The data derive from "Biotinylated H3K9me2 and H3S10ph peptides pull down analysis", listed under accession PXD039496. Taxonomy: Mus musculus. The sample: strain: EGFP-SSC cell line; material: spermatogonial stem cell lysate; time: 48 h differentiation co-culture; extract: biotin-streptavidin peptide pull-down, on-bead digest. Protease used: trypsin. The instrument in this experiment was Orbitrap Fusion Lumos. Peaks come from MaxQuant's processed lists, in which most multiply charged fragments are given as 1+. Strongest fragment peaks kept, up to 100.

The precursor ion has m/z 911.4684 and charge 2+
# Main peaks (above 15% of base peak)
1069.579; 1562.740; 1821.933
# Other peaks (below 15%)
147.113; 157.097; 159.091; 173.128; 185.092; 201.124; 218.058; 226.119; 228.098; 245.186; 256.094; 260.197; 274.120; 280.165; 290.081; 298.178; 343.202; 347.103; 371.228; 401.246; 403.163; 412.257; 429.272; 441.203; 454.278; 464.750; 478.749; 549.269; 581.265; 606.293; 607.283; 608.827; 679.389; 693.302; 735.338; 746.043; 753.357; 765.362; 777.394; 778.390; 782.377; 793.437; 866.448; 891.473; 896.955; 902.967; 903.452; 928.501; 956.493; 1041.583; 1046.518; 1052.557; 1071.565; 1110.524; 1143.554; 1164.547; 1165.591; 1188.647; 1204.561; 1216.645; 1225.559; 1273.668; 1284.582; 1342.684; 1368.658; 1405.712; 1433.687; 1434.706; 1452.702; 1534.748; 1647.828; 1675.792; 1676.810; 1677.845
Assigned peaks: 147.113 y1 +K; 260.197 y2 +L; 549.269 y4 +C[Carbamidomethyl]E; 606.293 y5 +G; 753.357 y6 +F; 866.448 y7 +L; 1143.554 y9 +NY; 1368.658 y11 +PQ; 185.092 b2 +SP; 298.178 b3 +L; 454.278 b4 +R; 679.389 b6 +PQ; 793.437 b7 +N; 956.493 b8 +Y; 478.749 b8²⁺; 1069.579 b9 +L; 1216.645 b10 +F; 608.827 b10²⁺; 1273.668 b11 +G; 1433.687 b12 +C[Carbamidomethyl]; 1562.740 b13 +E; 371.228 y3-H2O; 280.165 b3-H2O; 1052.557 b9-NH3; 157.097 a2; 928.501 a8; 1041.583 a9; 1188.647 a10; 1405.712 a12; 1534.748 a13; 1821.933 precursor; 347.103 internal-GC[Carbamidomethyl]E; 403.163 internal-C[Carbamidomethyl]EL
Shortlist:
  SPLRPQNYLFGC[Carbamidomethyl]ELK: very strong, 99%
Monoisotopic mass: 1820.9243 Da
Precursor error: -1.1 ppm
Share of listed intensity explained: 74%
Bond coverage: 12 of 14
From protein: Nucleophosmin (Npm1, Q61937)
Specificity: one end was not made by the enzyme